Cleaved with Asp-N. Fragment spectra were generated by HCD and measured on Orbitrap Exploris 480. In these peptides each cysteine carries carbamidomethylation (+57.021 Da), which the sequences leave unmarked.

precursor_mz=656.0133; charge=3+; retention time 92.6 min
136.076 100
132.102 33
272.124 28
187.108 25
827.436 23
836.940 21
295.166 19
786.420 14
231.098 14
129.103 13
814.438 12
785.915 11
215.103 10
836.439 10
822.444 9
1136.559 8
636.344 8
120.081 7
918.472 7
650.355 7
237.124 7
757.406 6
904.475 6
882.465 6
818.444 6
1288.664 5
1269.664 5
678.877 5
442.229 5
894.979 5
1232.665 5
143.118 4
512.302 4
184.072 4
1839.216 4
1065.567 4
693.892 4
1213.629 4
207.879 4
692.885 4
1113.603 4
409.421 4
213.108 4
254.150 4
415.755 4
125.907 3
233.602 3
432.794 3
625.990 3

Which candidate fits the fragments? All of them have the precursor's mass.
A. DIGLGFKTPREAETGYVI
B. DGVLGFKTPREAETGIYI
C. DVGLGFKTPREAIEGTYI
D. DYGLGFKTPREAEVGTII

C (DVGLGFKTPREAIEGTYI).

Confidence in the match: 0.99
Fragment ions: 120.08 -> imm F | 132.10 -> y1 | 136.08 -> imm Y | 187.11 -> a2 | 215.10 -> b2 | 272.12 -> b3 | 295.17 -> y2 | 442.23 -> b5 | 636.34 -> b12^2+ | 692.89 -> b13^2+ | 757.41 -> b14^2+ | 785.92 -> b15^2+ | 786.42 -> b15^2+ 13C | 818.44 -> b8 | 827.44 -> b16-H2O^2+ | 836.44 -> b16^2+